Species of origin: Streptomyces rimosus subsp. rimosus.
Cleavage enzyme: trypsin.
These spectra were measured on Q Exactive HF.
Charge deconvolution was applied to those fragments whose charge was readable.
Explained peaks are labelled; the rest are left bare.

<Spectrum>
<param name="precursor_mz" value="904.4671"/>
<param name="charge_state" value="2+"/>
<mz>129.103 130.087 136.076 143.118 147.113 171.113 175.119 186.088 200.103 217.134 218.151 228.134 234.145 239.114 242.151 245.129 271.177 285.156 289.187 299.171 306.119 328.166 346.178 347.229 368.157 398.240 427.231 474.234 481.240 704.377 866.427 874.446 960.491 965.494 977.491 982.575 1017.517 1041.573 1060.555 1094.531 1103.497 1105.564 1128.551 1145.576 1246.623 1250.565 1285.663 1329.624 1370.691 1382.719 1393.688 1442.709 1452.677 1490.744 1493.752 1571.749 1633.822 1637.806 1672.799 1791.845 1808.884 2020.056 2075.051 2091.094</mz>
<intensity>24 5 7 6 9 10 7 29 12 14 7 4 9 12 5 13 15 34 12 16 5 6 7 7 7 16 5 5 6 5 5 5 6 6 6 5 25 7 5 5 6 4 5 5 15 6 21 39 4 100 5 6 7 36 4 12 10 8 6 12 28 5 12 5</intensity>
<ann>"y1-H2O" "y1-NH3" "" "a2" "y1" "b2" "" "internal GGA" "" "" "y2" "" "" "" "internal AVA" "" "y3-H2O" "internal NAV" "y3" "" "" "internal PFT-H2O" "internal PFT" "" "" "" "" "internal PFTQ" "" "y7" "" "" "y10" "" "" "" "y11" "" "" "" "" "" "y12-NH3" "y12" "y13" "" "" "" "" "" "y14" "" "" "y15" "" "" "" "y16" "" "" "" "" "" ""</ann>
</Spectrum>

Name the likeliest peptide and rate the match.
AVFPFTQGGAQMNAVAAK (90%)

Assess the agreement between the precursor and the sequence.
The expected m/z is 904.4616, making the error +6.1 ppm.

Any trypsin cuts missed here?
Zero.

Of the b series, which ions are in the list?
b2.

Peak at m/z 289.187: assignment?
For m/z 289.187, the assignment is y3: the last 3 residues (AAK), charge 1+.